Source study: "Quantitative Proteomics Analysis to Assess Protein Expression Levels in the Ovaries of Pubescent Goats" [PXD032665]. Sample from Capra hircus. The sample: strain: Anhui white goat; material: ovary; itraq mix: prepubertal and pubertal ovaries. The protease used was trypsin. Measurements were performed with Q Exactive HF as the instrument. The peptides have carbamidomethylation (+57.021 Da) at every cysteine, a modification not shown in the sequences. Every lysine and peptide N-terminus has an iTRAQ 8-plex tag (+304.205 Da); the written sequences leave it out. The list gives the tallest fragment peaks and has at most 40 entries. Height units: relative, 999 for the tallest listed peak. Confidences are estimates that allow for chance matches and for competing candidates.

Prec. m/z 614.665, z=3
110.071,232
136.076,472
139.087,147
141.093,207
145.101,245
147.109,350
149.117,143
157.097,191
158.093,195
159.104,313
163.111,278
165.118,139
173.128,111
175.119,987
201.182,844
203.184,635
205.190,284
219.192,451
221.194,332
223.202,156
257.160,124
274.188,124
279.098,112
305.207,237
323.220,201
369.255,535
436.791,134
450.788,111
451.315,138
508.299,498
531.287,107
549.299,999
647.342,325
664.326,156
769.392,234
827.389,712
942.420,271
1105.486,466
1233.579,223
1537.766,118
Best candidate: KYDYDSSTVR (confidence 0.99)
Calculated mass: 1840.9781 Da; Intensity explained: 49%; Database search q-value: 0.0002; Neutral mass: 1840.973 Da; Stretches of unproven order: S6-T8
Marked peaks: y1+ = 175.119, y2+ = 274.188, y5+ = 549.299, y6+ = 664.326, y7+ = 827.389, y8+ = 942.420, y9+ = 1105.486, b1++ = 369.255, b2++ = 450.788, b3++ = 508.299, b5++ = 647.342, y1-NH3+ = 158.093, y2-NH3+ = 257.160, y5-H2O+ = 531.287, internal YD = 279.098, Y immonium = 136.076